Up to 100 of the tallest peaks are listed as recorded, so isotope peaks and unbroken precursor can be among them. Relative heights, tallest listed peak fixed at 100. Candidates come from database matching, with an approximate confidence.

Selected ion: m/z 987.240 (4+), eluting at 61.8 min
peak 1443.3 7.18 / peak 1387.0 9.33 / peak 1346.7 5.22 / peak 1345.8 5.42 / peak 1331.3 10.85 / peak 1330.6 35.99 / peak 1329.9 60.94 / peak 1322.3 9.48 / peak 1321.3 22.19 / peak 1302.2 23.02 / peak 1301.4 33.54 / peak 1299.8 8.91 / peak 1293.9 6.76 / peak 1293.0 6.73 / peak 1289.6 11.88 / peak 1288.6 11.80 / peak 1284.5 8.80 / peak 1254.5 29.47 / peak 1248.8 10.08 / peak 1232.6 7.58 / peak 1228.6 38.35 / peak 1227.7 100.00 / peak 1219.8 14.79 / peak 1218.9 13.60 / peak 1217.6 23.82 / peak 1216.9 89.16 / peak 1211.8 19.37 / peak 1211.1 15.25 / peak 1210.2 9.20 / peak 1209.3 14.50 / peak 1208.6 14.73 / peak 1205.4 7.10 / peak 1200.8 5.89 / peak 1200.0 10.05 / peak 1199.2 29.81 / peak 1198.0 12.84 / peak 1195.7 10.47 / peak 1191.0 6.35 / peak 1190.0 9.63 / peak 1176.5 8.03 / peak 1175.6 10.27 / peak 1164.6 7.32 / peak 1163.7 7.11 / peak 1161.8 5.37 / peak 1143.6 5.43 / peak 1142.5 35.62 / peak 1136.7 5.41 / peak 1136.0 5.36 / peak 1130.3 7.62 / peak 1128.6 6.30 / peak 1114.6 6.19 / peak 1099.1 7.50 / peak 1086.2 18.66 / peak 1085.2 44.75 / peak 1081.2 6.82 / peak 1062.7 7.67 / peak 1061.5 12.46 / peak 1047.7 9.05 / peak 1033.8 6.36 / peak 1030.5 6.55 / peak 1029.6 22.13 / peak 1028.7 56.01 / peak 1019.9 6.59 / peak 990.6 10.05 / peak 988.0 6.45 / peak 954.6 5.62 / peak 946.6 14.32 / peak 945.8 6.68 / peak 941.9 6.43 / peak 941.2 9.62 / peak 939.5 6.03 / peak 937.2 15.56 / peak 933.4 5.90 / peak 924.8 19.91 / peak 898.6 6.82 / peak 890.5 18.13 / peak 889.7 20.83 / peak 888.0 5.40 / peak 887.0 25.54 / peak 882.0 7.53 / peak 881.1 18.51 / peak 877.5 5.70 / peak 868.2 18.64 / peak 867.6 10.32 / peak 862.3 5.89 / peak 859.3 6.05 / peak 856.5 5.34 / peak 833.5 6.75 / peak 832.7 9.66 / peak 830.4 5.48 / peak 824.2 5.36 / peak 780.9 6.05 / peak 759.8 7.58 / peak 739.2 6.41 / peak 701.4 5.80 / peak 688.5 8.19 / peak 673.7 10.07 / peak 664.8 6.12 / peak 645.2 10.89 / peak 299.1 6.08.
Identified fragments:
y6: 701.4
y7 +E: 830.4
y17++: 1028.7
y18++ +L: 1085.2
y20++ +NN: 1199.2
y21++ +G: 1227.7
y22++ +F: 1301.4
y23++ +G: 1329.9
y23+++: 887.0
y24+++ +L: 924.8
y25++ +N: 1443.3
y31+++: 1198.0
y32+++ +G: 1216.9
y33+++ +I: 1254.5
b3 +NAI: 299.1
b7: 688.5
b9 +PL: 898.6
b10 +Y: 1061.5
b11 +N: 1175.6
b12 +L: 1288.6
b12++: 645.2
b13 +G: 1345.8
b16++ +FGN: 832.7
b17++ +N: 889.7
b18-H2O++: 937.2
b10 iso1: 1062.7
b11 iso1: 1176.5
b12 iso1: 1289.6
b13 iso1: 1346.7
Proposed sequence: NAIGGKFPLYNLGFGNNLNYNFLENM[Oxidation]ALENHGFAR
Estimated probability: 90%
Other contenders: n/a
Formula: C179H261N49O51S
Monoisotopic mass: 3944.9057 Da
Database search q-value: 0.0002
Protein: Inter-alpha-trypsin inhibitor heavy chain H3 (ITIH3, Q06033)
Residues: 414-448
Taxon: Homo sapiens
Measured neutral mass: 3944.931 Da

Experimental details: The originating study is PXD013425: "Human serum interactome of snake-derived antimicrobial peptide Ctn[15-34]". Species: Homo sapiens. Digestion was done with trypsin. The fragmentation method was CID, and the measurements were made on LTQ Orbitrap Velos. Expect fragment mass errors of up to 0.5 m/z.